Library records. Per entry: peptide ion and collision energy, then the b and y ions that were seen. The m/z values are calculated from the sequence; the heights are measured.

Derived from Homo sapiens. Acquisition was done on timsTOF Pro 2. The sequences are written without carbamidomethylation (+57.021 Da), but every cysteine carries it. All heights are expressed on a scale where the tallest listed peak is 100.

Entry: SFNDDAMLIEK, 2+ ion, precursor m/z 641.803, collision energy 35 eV
235.108	15 <b2>
276.155	14 <y2>
349.151	12 <b3>
389.239	35 <y3>
464.178	11 <b4>
502.324	33 <y4>
579.205	14 <b5>
633.364	29 <y5>
650.242	8 <b6>
704.401	41 <y6>
781.282	6 <b7>
819.428	42 <y7>
894.366	8 <b8>
934.455	57 <y8>
1007.450	3 <b9>
1048.498	100 <y9>
1136.493	1 <b10>
1195.566	3 <y10>

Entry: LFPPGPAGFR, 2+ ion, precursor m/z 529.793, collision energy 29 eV
261.160	61 <b2>
358.213	36 <b3>
547.299	24 <y5>
604.320	58 <y6>
701.373	85 <y7>
798.426	100 <y8>

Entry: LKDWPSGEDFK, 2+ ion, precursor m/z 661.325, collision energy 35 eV
357.213	96 <b3>
409.208	99 <y3>
538.251	100 <y4>
543.293	65 <b4>
595.272	71 <y5>
682.304	49 <y6>
779.357	92 <y7>
784.399	79 <b7>
913.441	28 <b8>
965.436	74 <y8>
1080.463	79 <y9>

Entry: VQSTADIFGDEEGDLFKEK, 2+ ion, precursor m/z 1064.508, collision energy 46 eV
404.250	18 <y3>
551.319	98 <y4>
602.278	100 <b6>
664.403	70 <y5>
715.362	41 <b7>
779.430	50 <y6>
836.451	35 <y7>
862.430	8 <b8>
965.494	66 <y8>
1094.536	61 <y9>
1163.521	43 <b11>
1266.585	31 <y11>

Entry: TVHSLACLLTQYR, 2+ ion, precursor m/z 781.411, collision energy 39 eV
338.182	56 <y2>
425.214	68 <b4>
466.241	54 <y3>
538.298	40 <b5>
567.289	76 <y4>
609.336	100 <b6>
680.373	43 <y5>
769.366	47 <b7>
793.457	69 <y6>
953.487	32 <y7>
995.534	48 <b9>
1024.524	33 <y8>
1096.582	27 <b10>
1137.609	19 <y9>
1224.641	17 <y10>

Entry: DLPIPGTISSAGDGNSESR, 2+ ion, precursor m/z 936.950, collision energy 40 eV
326.171	100 <b3>
439.255	71 <b4>
478.226	34 <y4>
536.308	6 <b5>
593.329	56 <b6>
649.290	60 <y6>
694.377	69 <b7>
807.461	32 <b8>
821.338	49 <y8>
892.375	64 <y9>
894.493	27 <b9>
979.408	52 <y10>
1066.440	65 <y11>
1179.524	65 <y12>
1280.571	31 <y13>
1337.593	53 <y14>
1434.646	54 <y15>

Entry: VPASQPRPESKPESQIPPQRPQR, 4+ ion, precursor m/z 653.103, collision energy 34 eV
268.166	51 <b3>
400.230	50 <y3>
439.751	57 <y7^2+>
483.256	54 <b5>
603.839	63 <y10^2+>
668.360	59 <y11^2+>
684.390	50 <y5>
716.886	19 <y12^2+>
736.410	27 <b7>
781.443	72 <y6>
824.450	55 <y14^2+>
878.495	45 <y7>
962.505	100 <b9>
963.508	33 <b18^2+>
1049.537	26 <b10>

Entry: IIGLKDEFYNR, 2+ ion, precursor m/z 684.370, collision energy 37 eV
227.175	85 <b2>
289.162	65 <y2>
397.281	89 <b4>
452.225	71 <y3>
525.376	100 <b5>
599.294	72 <y4>
640.403	88 <b6>
728.336	34 <y5>
843.363	82 <y6>
971.458	55 <y7>
1084.542	69 <y8>
1141.564	87 <y9>

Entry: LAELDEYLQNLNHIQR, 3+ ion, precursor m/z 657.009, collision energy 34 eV
416.262	100 <y3>
427.255	10 <b4>
553.320	49 <y4>
649.852	74 <y10^2+>
667.363	73 <y5>
714.373	63 <y11^2+>
771.887	70 <y12^2+>
780.448	46 <y6>
834.388	46 <b7>
892.950	69 <y14^2+>
894.490	12 <y7>
1022.549	84 <y8>
1075.531	4 <b9>
1135.633	63 <y9>

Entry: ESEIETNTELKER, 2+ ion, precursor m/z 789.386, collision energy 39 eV
217.082	32 <b2>
346.124	56 <b3>
432.257	100 <y3>
588.251	85 <b5>
775.431	72 <y6>
889.474	87 <y7>
1119.564	79 <y9>

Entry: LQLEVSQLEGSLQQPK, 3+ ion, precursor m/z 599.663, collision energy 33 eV
372.224	100 <y3>
484.277	97 <b4>
500.283	97 <y4>
583.345	53 <b5>
613.367	62 <y5>
670.377	70 <b6>
757.420	53 <y7>
778.420	75 <y14^2+>
798.436	69 <b7>
886.463	56 <y8>
911.520	24 <b8>
1040.562	65 <b9>
1214.638	63 <y11>

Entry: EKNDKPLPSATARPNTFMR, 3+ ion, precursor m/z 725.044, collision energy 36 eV
258.145	40 <b2>
487.215	27 <b4>
582.801	35 <y10^2+>
615.310	26 <b5>
626.317	28 <y11^2+>
626.830	31 <b12^2+>
674.843	23 <y12^2+>
779.912	100 <y14^2+>
843.959	21 <y15^2+>
901.473	2 <y16^2+>
958.494	23 <y17^2+>
1000.007	24 <b18^2+>